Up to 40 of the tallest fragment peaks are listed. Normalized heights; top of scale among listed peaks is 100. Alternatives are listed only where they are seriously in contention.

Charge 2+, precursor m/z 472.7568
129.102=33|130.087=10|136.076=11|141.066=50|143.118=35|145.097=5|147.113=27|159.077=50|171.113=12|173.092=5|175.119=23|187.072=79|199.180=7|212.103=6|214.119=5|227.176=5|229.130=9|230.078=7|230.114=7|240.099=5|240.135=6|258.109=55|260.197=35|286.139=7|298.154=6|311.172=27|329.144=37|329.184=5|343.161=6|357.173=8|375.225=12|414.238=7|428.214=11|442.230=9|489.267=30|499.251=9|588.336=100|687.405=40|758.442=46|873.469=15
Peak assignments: 147.11 = y1 +K, 260.20 = y2 +I, 375.23 = y3 +D, 489.27 = y4 +N, 588.34 = y5 +V, 687.41 = y6 +V, 758.44 = y7 +A, 873.47 = y8 +D, 187.07 = b2 +AD, 258.11 = b3 +A, 357.17 = b4 +V, 129.10 = y1-H2O, 130.09 = y1-NH3, 240.10 = b3-H2O, 159.08 = a2, 230.11 = a3, 329.18 = a4, 143.12 = int(AV-CO), 171.11 = int(AV), 214.12 = int(VN), 230.08 = int(ND), 286.14 = int(DAV), 329.14 = int(VND), 343.16 = int(NDI), 428.21 = int(VVND), 442.23 = int(VNDI)
Sequences that fit: {"ADAVVNDIK": "firm, 99%"}
PTMs: none
Intensity explained: 80%
Cleavages seen: 8 of 8
Taxon: Dicentrarchus labrax
Residues the ladder does not order: none

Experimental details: The origin of the sample is Dicentrarchus labrax. Proteins were cut into peptides with trypsin. MS instrument: Orbitrap Exploris 480.